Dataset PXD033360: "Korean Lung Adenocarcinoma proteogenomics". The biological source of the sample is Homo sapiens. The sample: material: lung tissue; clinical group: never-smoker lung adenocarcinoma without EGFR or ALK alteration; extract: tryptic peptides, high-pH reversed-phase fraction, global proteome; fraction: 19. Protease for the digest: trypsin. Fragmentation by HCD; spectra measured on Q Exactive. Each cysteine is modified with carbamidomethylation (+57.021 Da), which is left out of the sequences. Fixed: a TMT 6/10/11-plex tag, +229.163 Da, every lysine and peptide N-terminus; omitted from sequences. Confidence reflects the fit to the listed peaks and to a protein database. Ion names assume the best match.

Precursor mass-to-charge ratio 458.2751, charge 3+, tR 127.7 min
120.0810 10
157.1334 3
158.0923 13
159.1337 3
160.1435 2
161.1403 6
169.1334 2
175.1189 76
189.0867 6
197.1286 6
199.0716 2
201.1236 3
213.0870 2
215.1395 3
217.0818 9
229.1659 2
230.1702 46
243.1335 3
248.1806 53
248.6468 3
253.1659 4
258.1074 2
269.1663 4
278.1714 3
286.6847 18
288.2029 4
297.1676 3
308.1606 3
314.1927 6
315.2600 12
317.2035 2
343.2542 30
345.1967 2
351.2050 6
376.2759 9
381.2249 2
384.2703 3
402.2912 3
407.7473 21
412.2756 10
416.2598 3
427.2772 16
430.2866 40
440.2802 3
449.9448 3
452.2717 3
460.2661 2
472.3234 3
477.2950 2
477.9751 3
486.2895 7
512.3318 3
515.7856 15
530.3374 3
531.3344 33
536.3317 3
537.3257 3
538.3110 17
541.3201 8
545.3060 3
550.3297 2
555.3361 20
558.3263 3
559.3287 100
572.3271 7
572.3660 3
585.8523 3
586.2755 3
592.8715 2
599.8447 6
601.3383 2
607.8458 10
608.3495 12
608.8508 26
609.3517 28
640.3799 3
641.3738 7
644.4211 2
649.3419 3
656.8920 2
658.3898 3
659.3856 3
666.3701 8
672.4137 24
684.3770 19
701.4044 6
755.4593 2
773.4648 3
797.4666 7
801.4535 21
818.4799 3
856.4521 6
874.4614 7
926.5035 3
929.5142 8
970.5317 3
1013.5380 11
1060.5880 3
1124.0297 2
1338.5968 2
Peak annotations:
175.1189: y1 +R
572.3660: y4 +QLR
286.6847: y4++
701.4044: y5 +E
351.2050: y5++
407.7473: y6++ +L
515.7856: y8++ +SE
343.2542: b1 +L
430.2866: b2 +S
559.3287: b3 +E
672.4137: b4 +L
801.4535: b5 +E
929.5142: b6 +Q
158.0923: y1-NH3
314.1927: y2-NH3
427.2772: y3-NH3
555.3361: y4-NH3
278.1714: y4-NH3++
684.3770: y5-NH3
797.4666: y6-NH3
926.5035: y7-NH3
1013.5380: y8-NH3
412.2756: b2-H2O
541.3201: b3-H2O
315.2600: a1
402.2912: a2
531.3344: a3
644.4211: a4
773.4648: a5
452.2717: precursor-H2O+++
189.0867: internal SE-CO
199.0716: internal SE-H2O
215.1395: internal EL-CO
217.0818: internal SE
243.1335: internal EL
258.1074: internal EQ
230.1702: tag ion
Sequence: LSELEQLRR (prob. 0.99)
Monoisotopic mass: 1371.8037 Da
Mass error: -0.2 ppm
Backbone bonds with an ion: 7 of 8
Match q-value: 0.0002
Source protein: Runt-related transcription factor 1 (RUNX1, Q01196)
Residues: 198-206
Organism: Homo sapiens
Precursor neutral mass: 1371.803 Da